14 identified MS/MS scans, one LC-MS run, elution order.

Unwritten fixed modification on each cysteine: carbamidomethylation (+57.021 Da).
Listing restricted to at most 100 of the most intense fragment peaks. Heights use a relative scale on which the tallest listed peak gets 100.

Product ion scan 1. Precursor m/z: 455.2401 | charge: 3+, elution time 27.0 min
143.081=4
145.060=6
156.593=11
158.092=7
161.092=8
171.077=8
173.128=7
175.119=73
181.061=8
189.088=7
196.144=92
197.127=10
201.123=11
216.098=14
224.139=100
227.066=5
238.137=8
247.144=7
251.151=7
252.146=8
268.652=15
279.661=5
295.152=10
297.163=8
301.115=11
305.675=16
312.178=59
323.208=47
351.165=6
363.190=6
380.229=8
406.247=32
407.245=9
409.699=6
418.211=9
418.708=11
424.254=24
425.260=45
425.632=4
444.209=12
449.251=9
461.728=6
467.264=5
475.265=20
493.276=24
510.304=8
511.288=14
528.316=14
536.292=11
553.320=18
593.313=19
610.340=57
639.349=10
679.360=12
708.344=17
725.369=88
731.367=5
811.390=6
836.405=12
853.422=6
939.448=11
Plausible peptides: {"(pyro)-QLVTSQNGQIHR": "90%"}
Interpreted peaks:
y1: 175.119
y2: 312.178
y5: 610.340
y3: 425.260
y5-NH3: 593.313
y4: 553.320
y5^2: 305.675
y4-NH3^2: 268.652
y4-NH3: 536.292
b9: 939.448
y2^2: 156.593
a2: 197.127
y2-NH3: 295.152
y7-NH3^2: 418.211
y5-NH3^2: 297.163
y1-NH3: 158.092
b8: 811.390
y8-NH3^2: 461.728

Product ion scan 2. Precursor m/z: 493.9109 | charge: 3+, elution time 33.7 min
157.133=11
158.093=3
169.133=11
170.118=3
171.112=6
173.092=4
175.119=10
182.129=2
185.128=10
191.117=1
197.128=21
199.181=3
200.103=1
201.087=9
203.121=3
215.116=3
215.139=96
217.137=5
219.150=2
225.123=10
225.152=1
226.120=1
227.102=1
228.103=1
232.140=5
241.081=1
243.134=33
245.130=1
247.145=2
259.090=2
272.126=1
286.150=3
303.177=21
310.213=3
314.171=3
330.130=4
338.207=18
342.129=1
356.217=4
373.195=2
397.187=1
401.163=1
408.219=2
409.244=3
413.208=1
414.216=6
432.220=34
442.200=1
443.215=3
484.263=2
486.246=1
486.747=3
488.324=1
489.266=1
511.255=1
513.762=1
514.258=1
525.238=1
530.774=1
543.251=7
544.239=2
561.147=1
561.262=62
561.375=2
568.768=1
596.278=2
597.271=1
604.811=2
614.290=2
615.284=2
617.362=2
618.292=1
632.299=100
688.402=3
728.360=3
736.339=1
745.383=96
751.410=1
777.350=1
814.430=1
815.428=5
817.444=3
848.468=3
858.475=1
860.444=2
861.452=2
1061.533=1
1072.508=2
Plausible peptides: {"LMVDGM(ox)EAEVNKK": "90%"}
Interpreted peaks:
a2: 217.137
y6: 688.402
y7: 817.444
y5: 617.362
y9^2: 511.255
y10^2: 568.768
b2: 245.130
y4: 488.324

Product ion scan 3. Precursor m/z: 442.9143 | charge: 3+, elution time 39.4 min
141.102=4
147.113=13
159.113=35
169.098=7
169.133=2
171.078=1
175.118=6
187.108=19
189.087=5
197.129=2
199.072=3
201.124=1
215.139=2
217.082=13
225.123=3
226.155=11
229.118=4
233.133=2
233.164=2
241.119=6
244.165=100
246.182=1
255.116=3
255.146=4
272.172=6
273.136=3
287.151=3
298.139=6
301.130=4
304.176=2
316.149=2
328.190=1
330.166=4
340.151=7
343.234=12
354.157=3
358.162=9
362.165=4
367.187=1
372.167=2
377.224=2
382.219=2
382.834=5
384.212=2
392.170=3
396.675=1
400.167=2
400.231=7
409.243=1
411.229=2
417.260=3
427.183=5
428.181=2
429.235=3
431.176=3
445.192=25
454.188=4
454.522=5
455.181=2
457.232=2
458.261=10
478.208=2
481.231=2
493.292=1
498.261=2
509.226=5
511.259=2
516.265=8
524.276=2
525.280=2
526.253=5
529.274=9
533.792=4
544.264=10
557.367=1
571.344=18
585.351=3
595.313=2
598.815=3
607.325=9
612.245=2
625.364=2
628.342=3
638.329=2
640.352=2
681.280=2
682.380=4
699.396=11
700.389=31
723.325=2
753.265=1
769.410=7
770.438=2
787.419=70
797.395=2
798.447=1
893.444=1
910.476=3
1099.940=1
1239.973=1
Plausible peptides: {"LFRPANVEQPR": "90%"}
Interpreted peaks:
b6: 699.396
y4: 529.274
y10^2: 607.325
y3: 400.231
y2: 272.172
y1: 175.118
y2-NH3: 255.146
y9^2: 533.792
y5: 628.342
b5: 585.351
y8: 910.476
y10-NH3^2: 598.815
b3: 417.260
a2: 233.164
y4-H2O: 511.259
y9-NH3^2: 525.280
y3-H2O: 382.219
y8-NH3: 893.444
Further peaks fit a co-eluting peptide: VSELDVPK, charge 2, m/z 443.75; its peaks: y1 147.113, b2 187.108, y2 244.165, b3 316.149, y3 343.234, b4 429.235, y4 458.261, b5 544.264, y5 571.344, y6 700.389, y7 787.419

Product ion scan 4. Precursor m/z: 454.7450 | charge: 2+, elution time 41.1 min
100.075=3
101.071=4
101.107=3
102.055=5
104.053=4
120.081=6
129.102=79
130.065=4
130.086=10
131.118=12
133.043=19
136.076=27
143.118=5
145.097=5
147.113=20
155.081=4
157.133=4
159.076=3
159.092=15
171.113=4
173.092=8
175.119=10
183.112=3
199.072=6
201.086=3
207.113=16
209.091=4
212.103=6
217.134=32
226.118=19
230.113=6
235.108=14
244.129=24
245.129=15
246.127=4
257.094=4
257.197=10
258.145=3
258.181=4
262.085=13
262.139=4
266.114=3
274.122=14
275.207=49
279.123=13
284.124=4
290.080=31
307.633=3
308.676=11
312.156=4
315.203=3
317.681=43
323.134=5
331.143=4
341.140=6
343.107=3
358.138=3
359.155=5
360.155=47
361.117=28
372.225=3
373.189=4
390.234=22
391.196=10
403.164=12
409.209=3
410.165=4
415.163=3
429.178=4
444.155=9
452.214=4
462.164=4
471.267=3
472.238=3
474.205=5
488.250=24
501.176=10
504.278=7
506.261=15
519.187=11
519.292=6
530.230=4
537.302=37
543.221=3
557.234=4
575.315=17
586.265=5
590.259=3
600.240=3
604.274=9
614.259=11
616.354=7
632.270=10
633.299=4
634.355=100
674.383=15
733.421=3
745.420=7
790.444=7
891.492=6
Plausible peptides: {"YAVALTDR": "90%"}
Interpreted peaks:
imm(Y): 136.076
y4-NH3^2: 244.129
y5: 575.315
a2: 207.113
y6: 674.383
b2: 235.108
y1: 175.119
y3: 391.196
y4: 504.278
y7: 745.420

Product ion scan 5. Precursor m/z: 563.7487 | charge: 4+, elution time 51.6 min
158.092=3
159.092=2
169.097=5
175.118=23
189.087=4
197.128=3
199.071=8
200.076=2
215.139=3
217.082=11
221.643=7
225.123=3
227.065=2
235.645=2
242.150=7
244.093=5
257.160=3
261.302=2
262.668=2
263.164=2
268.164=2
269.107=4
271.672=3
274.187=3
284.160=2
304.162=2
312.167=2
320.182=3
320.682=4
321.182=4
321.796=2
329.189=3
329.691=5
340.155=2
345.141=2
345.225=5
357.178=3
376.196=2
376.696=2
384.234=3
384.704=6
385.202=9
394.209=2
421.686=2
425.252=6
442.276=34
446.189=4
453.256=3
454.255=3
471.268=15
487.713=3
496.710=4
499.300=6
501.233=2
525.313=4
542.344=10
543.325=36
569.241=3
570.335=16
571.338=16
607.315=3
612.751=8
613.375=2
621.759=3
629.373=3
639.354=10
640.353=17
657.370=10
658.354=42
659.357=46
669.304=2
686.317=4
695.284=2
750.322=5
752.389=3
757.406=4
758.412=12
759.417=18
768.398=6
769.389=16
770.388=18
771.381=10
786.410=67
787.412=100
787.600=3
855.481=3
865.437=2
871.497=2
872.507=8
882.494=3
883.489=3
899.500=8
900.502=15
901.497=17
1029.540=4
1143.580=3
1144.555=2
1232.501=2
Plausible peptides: {"HMHGFGSHTYSFINANM(ox)ER": "90%"}
Interpreted peaks:
y1: 175.118
b11-H2O^2: 612.751
y6: 750.322
b2: 269.107
b9^2: 496.710
y6-CH4SO: 686.317
b8^2: 446.189
b11^2: 621.759
y1-NH3: 158.092
b9-H2O^2: 487.713
b10-H2O^2: 569.241
b12^2: 695.284
y2: 304.162
Further peaks fit a co-eluting peptide: RLNSVSELQDTPAVR, charge 3, m/z 562.30; its peaks: y2 274.187, y3 345.225, b3 384.234, y4 442.276, b4 471.268, y5 543.325, b5 570.335, b6 657.370, y6 658.354, b7 786.410, b8 899.500

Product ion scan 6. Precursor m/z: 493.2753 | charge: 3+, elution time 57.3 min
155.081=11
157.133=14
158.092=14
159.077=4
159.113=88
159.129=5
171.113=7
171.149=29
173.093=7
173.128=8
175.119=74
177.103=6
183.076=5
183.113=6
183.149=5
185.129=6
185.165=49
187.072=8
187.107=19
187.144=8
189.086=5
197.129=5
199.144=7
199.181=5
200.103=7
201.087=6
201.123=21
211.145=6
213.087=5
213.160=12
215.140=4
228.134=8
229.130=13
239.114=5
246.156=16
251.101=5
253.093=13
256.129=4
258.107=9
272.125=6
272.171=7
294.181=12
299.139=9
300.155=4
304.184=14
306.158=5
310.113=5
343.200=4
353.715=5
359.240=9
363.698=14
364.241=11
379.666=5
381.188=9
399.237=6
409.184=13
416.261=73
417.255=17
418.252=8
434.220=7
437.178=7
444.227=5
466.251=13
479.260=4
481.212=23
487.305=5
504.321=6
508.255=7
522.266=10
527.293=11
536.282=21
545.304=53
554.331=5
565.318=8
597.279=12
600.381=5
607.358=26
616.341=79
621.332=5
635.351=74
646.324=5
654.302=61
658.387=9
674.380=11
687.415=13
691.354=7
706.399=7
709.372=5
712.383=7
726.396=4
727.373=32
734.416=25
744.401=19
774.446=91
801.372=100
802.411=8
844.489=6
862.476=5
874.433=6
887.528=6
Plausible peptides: {"LLHDGVVQAEGLAR": "99%"}
Interpreted peaks:
y6: 616.341
b6: 635.351
y1: 175.119
y4: 416.261
y5: 545.304
y7-NH3: 727.373
a6: 607.358
b7: 734.416
b5: 536.282
y7: 744.401
y2: 246.156
y1-NH3: 158.092
y7-H2O^2: 363.698
y2-NH3: 229.130
internal HDGV: 409.184
y5-H2O: 527.293
internal AEG: 258.107
y3: 359.240
internal DGV: 272.125
y4-NH3: 399.237
internal HDG: 310.113
a2: 199.181
b8: 862.476
internal EGL: 300.155
y7-H2O: 726.396
b4: 479.260
Further peaks fit a co-eluting peptide: SVFGYQMR, charge 2, m/z 494.24; its peaks: b2 187.107, y2 306.158, y3 434.220, y4 597.279, y5 654.302, y6 801.372

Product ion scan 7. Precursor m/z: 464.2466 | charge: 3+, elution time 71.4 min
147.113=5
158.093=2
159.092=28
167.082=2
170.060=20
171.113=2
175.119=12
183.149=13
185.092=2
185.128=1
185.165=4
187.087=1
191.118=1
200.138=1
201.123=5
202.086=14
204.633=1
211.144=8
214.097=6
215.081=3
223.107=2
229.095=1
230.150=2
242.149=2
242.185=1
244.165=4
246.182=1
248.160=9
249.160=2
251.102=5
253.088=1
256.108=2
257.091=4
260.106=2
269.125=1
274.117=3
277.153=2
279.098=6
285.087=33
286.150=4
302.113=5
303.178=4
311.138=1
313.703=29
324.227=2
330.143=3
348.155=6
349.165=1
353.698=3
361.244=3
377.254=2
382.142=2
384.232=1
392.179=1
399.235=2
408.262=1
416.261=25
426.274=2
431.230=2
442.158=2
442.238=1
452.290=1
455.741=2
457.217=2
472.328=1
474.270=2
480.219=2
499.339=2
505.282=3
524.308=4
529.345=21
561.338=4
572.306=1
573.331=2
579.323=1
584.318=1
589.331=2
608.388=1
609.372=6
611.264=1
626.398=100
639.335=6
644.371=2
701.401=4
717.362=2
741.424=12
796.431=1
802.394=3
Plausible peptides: {"KIPSYYDYLTK": "90%"}
Interpreted peaks:
y2: 248.160
y5: 639.335
y1: 147.113
a5: 561.338
y4: 524.308
y3: 361.244
y6: 802.394
b4: 426.274
y2-H2O: 230.150
b5: 589.331
b2: 242.185
b4-H2O^2: 204.633
b5-NH3: 572.306
b4-H2O: 408.262

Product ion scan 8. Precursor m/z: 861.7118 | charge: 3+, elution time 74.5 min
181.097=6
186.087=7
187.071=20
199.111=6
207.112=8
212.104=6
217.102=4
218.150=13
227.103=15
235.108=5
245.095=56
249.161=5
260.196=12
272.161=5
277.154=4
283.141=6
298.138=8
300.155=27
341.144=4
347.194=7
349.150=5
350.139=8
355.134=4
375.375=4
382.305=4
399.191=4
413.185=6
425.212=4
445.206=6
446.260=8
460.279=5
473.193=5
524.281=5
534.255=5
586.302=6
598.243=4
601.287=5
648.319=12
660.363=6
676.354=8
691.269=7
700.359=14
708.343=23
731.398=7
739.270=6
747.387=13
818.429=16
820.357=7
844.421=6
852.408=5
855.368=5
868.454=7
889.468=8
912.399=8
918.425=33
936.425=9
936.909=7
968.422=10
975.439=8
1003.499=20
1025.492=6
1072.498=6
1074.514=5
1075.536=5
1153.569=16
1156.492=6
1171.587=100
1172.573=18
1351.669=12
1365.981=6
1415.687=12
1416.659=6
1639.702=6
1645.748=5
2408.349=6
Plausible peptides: {"DAIYANPEATDEDYM(ox)HAAELEAK": "99%"}
Interpreted peaks:
b3: 300.155
b2: 187.071
y2: 218.150
y17^2: 968.422
y17-CH4SO^2: 936.425
y7: 731.398
y8: 868.454
y3: 347.194
b4-H2O: 445.206
y6: 660.363
y15^2: 855.368
y4: 460.279
a3: 272.161
b5: 534.255

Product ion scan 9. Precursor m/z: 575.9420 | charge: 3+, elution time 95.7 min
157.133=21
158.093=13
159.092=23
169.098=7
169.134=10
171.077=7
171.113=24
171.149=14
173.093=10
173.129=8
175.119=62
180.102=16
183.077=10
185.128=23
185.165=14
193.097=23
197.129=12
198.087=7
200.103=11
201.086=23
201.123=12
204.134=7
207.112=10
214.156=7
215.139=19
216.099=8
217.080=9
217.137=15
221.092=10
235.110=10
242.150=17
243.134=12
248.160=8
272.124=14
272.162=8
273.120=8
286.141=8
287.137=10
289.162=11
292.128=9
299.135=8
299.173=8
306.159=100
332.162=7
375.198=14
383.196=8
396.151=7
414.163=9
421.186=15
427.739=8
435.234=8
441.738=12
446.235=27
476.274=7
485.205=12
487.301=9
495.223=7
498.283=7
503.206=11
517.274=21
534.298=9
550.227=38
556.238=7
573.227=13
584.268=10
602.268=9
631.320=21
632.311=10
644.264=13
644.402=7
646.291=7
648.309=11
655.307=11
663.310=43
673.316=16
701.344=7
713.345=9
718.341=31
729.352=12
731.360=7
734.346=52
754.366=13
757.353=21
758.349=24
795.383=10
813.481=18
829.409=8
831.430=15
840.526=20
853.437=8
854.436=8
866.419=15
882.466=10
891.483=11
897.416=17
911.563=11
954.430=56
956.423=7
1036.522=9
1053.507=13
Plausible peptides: {"AGSTDAVAVGYALEDMR": "99%"}
Interpreted peaks:
y2: 306.159
y1: 175.119
y8: 954.430
y6: 734.346
y5: 663.310
y4: 550.227
y7: 897.416
internal AVA: 242.150
b8: 673.316
y3: 421.186
y9: 1053.507
y1-NH3: 158.093
b9-H2O: 754.366
b6-H2O: 485.205
b8-H2O: 655.307
b6: 503.206
b7-H2O: 584.268
internal GYA: 292.128
b5-H2O: 414.163
b7: 602.268
b4-H2O: 299.135
internal DAV: 286.141
b10: 829.409
b3: 216.099
b3-H2O: 198.087
y5^2: 332.162
y5-NH3: 646.291

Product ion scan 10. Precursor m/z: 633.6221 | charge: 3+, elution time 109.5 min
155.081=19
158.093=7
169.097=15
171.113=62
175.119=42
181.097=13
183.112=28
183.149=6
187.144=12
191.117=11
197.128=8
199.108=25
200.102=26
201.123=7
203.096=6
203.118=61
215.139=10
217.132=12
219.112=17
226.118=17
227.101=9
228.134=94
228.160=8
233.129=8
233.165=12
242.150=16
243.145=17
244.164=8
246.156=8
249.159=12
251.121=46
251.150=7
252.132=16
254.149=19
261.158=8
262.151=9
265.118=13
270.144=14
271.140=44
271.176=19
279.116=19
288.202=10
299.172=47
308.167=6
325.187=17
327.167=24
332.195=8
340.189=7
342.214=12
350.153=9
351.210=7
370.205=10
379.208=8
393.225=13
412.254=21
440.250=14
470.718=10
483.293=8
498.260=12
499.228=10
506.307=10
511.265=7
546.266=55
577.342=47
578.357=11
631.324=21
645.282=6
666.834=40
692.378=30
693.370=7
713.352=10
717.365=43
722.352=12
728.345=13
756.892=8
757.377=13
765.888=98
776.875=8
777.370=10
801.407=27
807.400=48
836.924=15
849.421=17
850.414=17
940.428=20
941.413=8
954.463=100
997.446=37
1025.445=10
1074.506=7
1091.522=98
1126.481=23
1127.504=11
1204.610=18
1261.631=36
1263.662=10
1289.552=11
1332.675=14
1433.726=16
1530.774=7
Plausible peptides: {"FMAFLYEGPDTEHWR": "90%"}
Interpreted peaks:
a2: 251.121
y1: 175.119
y8: 997.446
y9: 1126.481
y7: 940.428
b2: 279.116
y5: 728.345
y3: 498.260
y10: 1289.552
y8^2: 499.228
y7^2: 470.718
b3: 350.153
b8-H2O: 941.413
y1-NH3: 158.093
y10^2: 645.282

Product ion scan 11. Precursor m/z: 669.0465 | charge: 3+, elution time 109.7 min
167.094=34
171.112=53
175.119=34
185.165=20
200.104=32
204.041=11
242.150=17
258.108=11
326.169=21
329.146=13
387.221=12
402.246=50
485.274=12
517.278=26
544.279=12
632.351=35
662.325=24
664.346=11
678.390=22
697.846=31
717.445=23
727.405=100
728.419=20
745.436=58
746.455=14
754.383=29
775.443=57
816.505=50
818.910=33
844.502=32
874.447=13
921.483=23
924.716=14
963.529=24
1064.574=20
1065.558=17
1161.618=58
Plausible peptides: {"RGISAFLVPTSTPGYIVAR": "99%"}
Interpreted peaks:
b7: 745.436
y11: 1161.618
y7: 775.443
a8: 816.505
b6: 632.351
y1: 175.119
b8: 844.502
y9: 963.529
a7: 717.445
y6: 678.390
y10: 1064.574

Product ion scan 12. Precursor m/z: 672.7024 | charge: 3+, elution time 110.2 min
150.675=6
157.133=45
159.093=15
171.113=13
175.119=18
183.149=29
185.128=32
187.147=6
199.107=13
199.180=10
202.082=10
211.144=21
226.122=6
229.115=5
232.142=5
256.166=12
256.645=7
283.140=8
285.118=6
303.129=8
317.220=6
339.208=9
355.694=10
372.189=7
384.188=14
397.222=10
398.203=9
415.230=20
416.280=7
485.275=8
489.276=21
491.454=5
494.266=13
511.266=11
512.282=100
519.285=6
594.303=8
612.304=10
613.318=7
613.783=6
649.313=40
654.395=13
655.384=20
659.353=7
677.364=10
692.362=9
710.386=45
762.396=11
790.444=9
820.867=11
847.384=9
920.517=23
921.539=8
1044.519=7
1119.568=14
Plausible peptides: {"ALATQPLWNTPLPTPPGNK": "90%"}
Interpreted peaks:
y5: 512.282
y7: 710.386
a2: 157.133
b2: 185.128
internal PL-CO: 183.149
y9: 920.517
internal PL: 211.144
y4: 415.230
imm(W): 159.093
internal TP-CO: 171.113
internal TP: 199.107
b3: 256.166
internal PLWN: 511.266
y4-H2O: 397.222
y7^2: 355.694
y7-H2O: 692.362
y4-NH3: 398.203
b5: 485.275
y5^2: 256.645

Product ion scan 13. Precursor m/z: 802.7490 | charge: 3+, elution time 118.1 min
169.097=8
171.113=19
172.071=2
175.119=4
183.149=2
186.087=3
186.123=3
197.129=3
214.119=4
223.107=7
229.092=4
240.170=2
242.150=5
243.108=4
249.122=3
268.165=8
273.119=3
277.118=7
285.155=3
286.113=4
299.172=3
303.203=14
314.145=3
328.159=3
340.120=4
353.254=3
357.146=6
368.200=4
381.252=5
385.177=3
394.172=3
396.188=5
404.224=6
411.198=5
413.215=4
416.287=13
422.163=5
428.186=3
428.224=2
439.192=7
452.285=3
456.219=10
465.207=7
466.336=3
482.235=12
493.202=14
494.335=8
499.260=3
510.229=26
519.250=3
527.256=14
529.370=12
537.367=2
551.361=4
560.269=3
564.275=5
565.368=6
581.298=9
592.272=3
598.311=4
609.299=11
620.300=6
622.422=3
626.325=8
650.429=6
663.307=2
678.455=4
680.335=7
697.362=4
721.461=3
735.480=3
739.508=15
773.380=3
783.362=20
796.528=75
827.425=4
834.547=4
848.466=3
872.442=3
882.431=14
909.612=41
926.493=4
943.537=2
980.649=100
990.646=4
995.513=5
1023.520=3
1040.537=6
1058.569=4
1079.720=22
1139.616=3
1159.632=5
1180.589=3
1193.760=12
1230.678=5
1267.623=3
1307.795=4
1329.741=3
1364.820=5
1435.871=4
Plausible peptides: {"APVPGLYEVNVSGQLVYTDATGR": "90%"}
Interpreted peaks:
y7: 783.362
y8: 882.431
b2: 169.097
b3: 268.165
y6: 620.300
b10: 1040.537
y4: 404.224
y9: 995.513
b8: 827.425
y1: 175.119
b9: 926.493
b11: 1139.616
y12: 1267.623
y5: 519.250
y11: 1180.589
b10-NH3: 1023.520
a3: 240.170
Further peaks fit a co-eluting peptide: VAAGNNVAIGPILLGVK, charge 2, m/z 803.49; its peaks: b2 171.113, b3 242.150, b4 299.172, y3 303.203, b5 413.215, y4 416.287, b6 527.256, y5 529.370, b7 626.325, b8 697.362, y7 739.508, y8 796.528, y9 909.612, y10 980.649, y11 1079.720, y12 1193.760, y13 1307.795, y14 1364.820

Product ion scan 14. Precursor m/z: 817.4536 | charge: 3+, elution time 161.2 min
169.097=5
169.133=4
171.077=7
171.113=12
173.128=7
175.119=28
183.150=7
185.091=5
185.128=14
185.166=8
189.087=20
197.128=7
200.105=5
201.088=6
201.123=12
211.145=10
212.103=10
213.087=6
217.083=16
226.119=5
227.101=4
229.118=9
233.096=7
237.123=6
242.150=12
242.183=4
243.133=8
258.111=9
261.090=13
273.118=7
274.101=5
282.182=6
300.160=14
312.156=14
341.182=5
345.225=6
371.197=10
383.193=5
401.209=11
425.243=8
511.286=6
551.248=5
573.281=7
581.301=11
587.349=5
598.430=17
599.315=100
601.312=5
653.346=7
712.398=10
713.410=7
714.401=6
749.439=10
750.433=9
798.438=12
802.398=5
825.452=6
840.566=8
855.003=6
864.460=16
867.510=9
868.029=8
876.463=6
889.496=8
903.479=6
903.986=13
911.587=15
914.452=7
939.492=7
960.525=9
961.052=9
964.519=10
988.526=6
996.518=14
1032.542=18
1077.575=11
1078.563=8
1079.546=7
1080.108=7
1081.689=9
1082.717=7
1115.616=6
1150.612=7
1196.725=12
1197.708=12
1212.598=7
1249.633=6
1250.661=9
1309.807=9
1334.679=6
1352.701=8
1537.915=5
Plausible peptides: {"SEGNTLDPVDLIDGIALEPLLKK": "90%"}
Interpreted peaks:
a2: 189.087
y5: 598.430
b2: 217.083
y8: 911.587
y11: 1196.725
y10: 1081.689
y12: 1309.807
y16^2: 867.510
y7: 840.566
y20-H2O^2: 1080.108
y14: 1537.915
b3: 274.101

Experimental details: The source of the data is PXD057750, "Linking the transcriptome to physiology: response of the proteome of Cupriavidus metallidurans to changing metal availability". Sample: Cupriavidus metallidurans CH34. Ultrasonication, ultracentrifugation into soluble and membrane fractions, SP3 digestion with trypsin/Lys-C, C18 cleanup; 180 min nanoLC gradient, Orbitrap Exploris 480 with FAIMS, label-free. Recorded for this sample: medium: Tris-buffered mineral salt medium with sodium gluconate. The digesting enzyme was trypsin. Fragmentation by HCD; spectra measured on Orbitrap Exploris 480.